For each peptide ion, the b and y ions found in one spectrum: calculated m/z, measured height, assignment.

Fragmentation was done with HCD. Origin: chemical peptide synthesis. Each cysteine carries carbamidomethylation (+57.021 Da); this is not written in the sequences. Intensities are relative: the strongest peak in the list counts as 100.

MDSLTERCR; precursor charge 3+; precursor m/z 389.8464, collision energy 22
peak 518.746 I=100 [y8++]
peak 461.232 I=42 [y7++]
peak 247.075 I=4 [b2]
peak 417.716 I=2 [y6++]
peak 361.174 I=2 [y5++]
peak 246.129 I=1 [y3++]
peak 175.119 I=1 [y1]
peak 334.107 I=1 [b3]
peak 310.650 I=1 [y4++]
peak 491.251 I=1 [y3]
peak 335.150 I=1 [y2]

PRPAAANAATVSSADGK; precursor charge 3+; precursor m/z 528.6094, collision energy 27
peak 375.206 I=100 [b8++]
peak 564.262 I=94 [y6]
peak 764.378 I=88 [y8]
peak 339.688 I=72 [b7++]
peak 663.331 I=50 [y7]
peak 678.368 I=41 [b7]
peak 835.416 I=31 [y9]
peak 410.725 I=30 [b9++]
peak 749.405 I=29 [b8]
peak 564.325 I=25 [b6]
peak 461.249 I=20 [b10++]
peak 820.442 I=20 [b9]
peak 477.230 I=19 [y5]
peak 204.134 I=16 [y2]
peak 493.288 I=9 [b5]
peak 254.161 I=7 [b2]
peak 319.161 I=7 [y3]
peak 906.453 I=6 [y10]
peak 390.198 I=5 [y4]
peak 921.490 I=5 [b10]
peak 382.693 I=5 [y8++]
peak 282.666 I=5 [b6++]
peak 332.169 I=4 [y7++]
peak 554.299 I=3 [b12++]
peak 147.113 I=2 [y1]
peak 510.783 I=2 [b11++]
peak 418.211 I=2 [y9++]
peak 422.251 I=2 [b4]
peak 690.847 I=2 [b15++]
peak 247.148 I=1 [b5++]
peak 1020.496 I=1 [y11]
peak 665.833 I=1 [y15++]
peak 743.884 I=1 [y16++]
peak 453.730 I=1 [y10++]
peak 282.635 I=1 [y6++]
peak 597.815 I=1 [b13++]
peak 510.751 I=1 [y11++]

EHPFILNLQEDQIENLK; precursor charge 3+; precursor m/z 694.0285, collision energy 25
peak 988.495 I=100 [y8]
peak 851.441 I=95 [b7]
peak 859.452 I=64 [y7]
peak 503.282 I=46 [y4]
peak 624.314 I=38 [b5]
peak 1116.553 I=36 [y9]
peak 737.398 I=35 [b6]
peak 616.366 I=33 [y5]
peak 964.525 I=33 [b8]
peak 482.766 I=32 [b8++]
peak 267.109 I=27 [b2]
peak 426.224 I=26 [b7++]
peak 374.240 I=23 [y3]
peak 744.425 I=20 [y6]
peak 147.113 I=17 [y1]
peak 558.780 I=15 [y9++]
peak 615.322 I=13 [y10++]
peak 1092.584 I=12 [b9]
peak 732.859 I=12 [b12++]
peak 611.317 I=11 [b10++]
peak 546.795 I=10 [b9++]
peak 907.488 I=10 [y15++]
peak 260.197 I=9 [y2]
peak 668.830 I=7 [b11++]
peak 369.203 I=6 [b6++]
peak 789.402 I=6 [b13++]
peak 511.230 I=5 [b4]
peak 1229.637 I=5 [y10]
peak 430.230 I=4 [y7++]
peak 910.944 I=4 [b15++]
peak 1221.626 I=4 [b10]
peak 494.751 I=3 [y8++]
peak 672.344 I=3 [y11++]
peak 967.486 I=3 [b16++]
peak 853.923 I=3 [b14++]
peak 372.716 I=3 [y6++]
peak 1336.653 I=2 [b11]
peak 1464.712 I=2 [b12]
peak 728.886 I=2 [y12++]
peak 1343.680 I=1 [y11]

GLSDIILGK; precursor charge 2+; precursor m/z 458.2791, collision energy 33
peak 745.445 I=100 [y7]
peak 317.218 I=63 [y3]
peak 204.134 I=47 [y2]
peak 171.113 I=41 [b2]
peak 430.302 I=31 [y4]
peak 543.386 I=24 [y5]
peak 658.413 I=18 [y6]
peak 147.113 I=11 [y1]
peak 486.256 I=7 [b5]
peak 373.172 I=7 [b4]
peak 258.145 I=5 [b3]
peak 599.340 I=3 [b6]

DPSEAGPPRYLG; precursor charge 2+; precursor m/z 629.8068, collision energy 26
peak 759.415 I=100 [y7]
peak 830.452 I=78 [y8]
peak 702.393 I=71 [y6]
peak 500.199 I=51 [b5]
peak 557.220 I=40 [b6]
peak 429.162 I=34 [b4]
peak 300.119 I=24 [b3]
peak 213.087 I=21 [b2]
peak 1046.526 I=20 [y10]
peak 535.749 I=20 [b10++]
peak 959.495 I=20 [y9]
peak 572.293 I=18 [y11++]
peak 592.291 I=17 [b11++]
peak 605.341 I=8 [y5]
peak 1070.490 I=6 [b10]
peak 351.700 I=5 [y6++]
peak 454.217 I=5 [b9++]
peak 189.123 I=5 [y2]
peak 508.288 I=3 [y4]
peak 523.767 I=3 [y10++]
peak 415.730 I=3 [y8++]
peak 352.187 I=2 [y3]
peak 907.427 I=2 [b9]
peak 654.273 I=2 [b7]
peak 380.211 I=2 [y7++]
peak 751.326 I=1 [b8]
peak 480.251 I=1 [y9++]